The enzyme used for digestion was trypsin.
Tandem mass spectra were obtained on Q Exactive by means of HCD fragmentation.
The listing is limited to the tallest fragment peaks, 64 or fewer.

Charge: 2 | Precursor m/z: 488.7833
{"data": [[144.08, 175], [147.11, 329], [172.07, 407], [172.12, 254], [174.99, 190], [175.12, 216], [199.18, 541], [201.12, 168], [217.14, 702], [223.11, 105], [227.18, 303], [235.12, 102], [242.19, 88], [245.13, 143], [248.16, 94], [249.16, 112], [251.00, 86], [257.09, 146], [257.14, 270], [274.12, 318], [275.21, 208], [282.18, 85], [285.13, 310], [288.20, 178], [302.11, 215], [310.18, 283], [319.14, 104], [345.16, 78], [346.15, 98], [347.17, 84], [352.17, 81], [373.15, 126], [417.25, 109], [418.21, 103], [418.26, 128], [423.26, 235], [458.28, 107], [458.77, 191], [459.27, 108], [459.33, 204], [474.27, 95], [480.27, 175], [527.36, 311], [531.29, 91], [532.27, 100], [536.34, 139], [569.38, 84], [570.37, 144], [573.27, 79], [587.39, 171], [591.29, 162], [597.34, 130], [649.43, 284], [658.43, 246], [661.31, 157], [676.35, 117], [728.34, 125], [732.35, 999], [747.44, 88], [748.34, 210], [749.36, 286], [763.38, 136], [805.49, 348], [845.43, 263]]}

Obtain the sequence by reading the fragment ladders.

Neutral mass 975.552 Da (precursor m/z 488.7833, 2+).

y ions in order from the C-terminus, measured from water plus a proton (19.018):
y1 147.11: +128.09 = K
y2 275.21: +128.10 = K
y4 459.33: +184.12 = possibly A + L/I (order not shown)
y5 587.39: +128.06 = Q
y6 658.43: +71.04 = A
y7 805.49: +147.06 = F
Delta (MH+ - last y): 171.07 = possibly G + N (order not shown)

b ions: N-terminus first, starting mass one proton (1.007):
b? 172.07: +171.06 = possibly G + N (order not shown)
b? 319.14: +147.07 = F

What the steps support is [171.06]FAQ[184.12]KK; they leave the rest open.

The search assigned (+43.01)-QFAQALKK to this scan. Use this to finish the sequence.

(+43.01)-Q accounts for the 171.06 gap (calc. 171.064).
AL accounts for the 184.12 gap (calc. 184.121).
Whole peptide: calculated 975.550 Da, measured 975.552.

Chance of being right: 0.85
Peak identities: b1 at 172.07, y7 at 805.49, y1 at 147.11, y6 at 658.43, b2-NH3 at 302.11, y2 at 275.21, y4 at 459.33, parent-NH3^2 at 480.27, a1 at 144.08, y5 at 587.39, b3-NH3 at 373.15, b2 at 319.14, internal FAQA at 418.21, internal FAQ at 347.17